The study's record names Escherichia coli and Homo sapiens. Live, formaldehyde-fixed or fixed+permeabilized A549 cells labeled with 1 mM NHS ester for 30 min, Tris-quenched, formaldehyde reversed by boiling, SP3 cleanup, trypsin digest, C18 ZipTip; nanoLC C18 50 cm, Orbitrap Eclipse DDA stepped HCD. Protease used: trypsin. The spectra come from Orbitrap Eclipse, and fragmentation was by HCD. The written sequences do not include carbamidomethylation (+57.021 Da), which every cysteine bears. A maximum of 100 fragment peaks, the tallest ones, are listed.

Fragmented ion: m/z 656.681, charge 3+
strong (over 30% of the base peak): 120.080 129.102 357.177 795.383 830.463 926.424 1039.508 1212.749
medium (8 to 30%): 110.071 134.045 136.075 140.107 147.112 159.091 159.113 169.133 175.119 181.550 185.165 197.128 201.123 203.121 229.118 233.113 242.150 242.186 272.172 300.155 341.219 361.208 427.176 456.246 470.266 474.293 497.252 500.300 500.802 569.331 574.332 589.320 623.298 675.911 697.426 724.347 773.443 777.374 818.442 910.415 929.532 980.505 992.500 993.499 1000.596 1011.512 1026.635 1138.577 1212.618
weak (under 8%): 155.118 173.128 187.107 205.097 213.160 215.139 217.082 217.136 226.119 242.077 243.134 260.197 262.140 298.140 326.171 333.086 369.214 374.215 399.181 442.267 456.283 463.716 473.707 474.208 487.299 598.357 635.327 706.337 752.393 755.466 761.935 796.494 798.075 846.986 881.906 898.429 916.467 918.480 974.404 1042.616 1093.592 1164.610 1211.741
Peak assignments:
134.045,y1 +D
233.113,y2 +V
361.208,y3 +K
474.293,y4 +L
589.320,y5 +D
773.443,y6 +K[Propionyl]
830.463,y7 +G
929.532,y8 +V
1042.616,y9 +L
427.176,b4
623.298,b6 +PV
724.347,b7 +T
795.383,b8 +A
926.424,b9 +M
463.716,b9++
1039.508,b10 +L
1138.577,b11 +V
456.283,y4-H2O
706.337,b7-H2O
777.374,b8-H2O
399.181,a4
898.429,a9
1011.512,a10
341.219,int. VGK[Propionyl]
357.177,int. GK[Propionyl]D
369.214,int. PVTA
456.246,int. VGK[Propionyl]D
110.071,Imm-H
Peptide call: ASMHPVTAMLVGK[Propionyl]DLKVD - 0.90
Modifications: propionylation on K13; Calculated monoisotopic mass: 1967.0220 Da; Intensity explained: 42%; Bonds covered: 13 of 17; Species: Homo sapiens; Residues whose order the peaks leave open: A1-H4, P5-V6